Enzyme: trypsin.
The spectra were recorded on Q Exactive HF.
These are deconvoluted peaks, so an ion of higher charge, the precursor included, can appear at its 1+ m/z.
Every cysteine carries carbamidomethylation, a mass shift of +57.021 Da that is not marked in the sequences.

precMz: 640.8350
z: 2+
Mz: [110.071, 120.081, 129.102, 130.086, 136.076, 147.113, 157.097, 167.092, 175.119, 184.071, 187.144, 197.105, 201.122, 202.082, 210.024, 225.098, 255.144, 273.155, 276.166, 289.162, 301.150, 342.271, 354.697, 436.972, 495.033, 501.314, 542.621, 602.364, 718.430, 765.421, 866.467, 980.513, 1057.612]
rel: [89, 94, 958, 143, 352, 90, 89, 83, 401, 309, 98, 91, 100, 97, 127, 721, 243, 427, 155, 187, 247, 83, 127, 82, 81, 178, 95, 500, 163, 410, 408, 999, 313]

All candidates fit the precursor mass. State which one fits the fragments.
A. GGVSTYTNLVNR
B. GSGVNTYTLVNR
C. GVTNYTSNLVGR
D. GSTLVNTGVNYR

GSGVNTYTLVNR (B). Matched fragment ions of the b and y series: 5 for A, 9 for B, 2 for C and 1 for D.

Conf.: very high
Fragment annotation: 175.12 -> y1 | 289.16 -> y2 | 501.31 -> y4 | 602.36 -> y5 | 765.42 -> y6 | 866.47 -> y7 | 980.51 -> y8 | 202.08 -> b3 | 301.15 -> b4 | 184.07 -> b3-H2O | 273.16 -> a4 | 129.10 -> internal GV-CO | 157.10 -> internal GV | 136.08 -> imm. Y